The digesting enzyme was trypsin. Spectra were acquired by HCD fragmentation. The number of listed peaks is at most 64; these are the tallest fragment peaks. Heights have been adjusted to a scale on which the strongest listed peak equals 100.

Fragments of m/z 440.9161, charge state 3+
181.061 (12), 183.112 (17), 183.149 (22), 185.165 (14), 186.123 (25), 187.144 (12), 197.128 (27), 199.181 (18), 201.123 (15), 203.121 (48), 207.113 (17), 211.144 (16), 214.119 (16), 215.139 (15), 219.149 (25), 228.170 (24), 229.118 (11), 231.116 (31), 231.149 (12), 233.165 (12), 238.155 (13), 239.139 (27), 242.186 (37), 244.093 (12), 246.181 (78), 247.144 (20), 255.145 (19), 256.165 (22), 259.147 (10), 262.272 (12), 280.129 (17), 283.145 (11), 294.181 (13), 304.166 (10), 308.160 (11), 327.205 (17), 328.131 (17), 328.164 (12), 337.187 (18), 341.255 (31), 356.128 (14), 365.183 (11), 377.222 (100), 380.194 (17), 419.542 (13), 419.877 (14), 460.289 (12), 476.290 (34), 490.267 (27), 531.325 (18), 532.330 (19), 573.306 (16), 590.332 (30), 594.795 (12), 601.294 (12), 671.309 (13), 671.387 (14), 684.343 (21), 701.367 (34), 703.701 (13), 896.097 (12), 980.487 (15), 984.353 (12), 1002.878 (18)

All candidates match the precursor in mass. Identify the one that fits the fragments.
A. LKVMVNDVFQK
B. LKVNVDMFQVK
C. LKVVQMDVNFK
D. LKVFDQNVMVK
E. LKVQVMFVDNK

D, peptide LKVFDQNVMVK. Series b and y, matched ions: 3 for A, 4 for B, 4 for C, 7 for D and 3 for E.

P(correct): 0.99
Peak identities:
mz,ion
377.22,y3
246.18,y2
242.19,b2
701.37,y6-NH3
476.29,y4
341.26,b3
590.33,y5
490.27,int. KVFD
228.17,y2-H2O
573.31,y5-NH3
980.49,y8